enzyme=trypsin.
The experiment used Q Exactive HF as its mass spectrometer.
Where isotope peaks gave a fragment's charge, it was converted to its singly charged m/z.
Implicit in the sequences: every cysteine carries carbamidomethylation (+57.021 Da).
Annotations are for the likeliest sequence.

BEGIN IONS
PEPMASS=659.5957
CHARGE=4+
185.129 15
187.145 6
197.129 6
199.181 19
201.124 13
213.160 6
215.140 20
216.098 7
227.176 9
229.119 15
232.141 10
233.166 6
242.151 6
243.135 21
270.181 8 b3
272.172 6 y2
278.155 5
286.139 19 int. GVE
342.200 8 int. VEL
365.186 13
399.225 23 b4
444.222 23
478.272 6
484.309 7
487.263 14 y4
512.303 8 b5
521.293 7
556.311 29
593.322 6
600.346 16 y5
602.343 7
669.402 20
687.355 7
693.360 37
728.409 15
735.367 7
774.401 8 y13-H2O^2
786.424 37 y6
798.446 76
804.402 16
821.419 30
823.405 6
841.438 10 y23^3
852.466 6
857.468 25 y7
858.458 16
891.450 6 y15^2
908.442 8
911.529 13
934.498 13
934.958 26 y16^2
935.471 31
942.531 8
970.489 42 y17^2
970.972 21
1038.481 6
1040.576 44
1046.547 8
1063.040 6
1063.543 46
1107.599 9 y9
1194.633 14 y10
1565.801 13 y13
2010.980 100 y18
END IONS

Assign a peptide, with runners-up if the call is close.
IGVELIAASTDSHFSHLAWINTPR
Match confidence: high

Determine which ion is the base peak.
You are looking at y18 at m/z 2010.980, which corresponds to the last 18 residues (AASTDSHFSHLAWINTPR), charge 1+.

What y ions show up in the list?
y2, y4, y5, y6, y7, y9, y10, y13, y15, y16, y17, y18 and y23.

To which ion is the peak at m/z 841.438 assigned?
Assignment for m/z 841.438: y23^3, i.e. the last 23 residues (GVELIAASTDSHFSHLAWINTPR), charge 3+.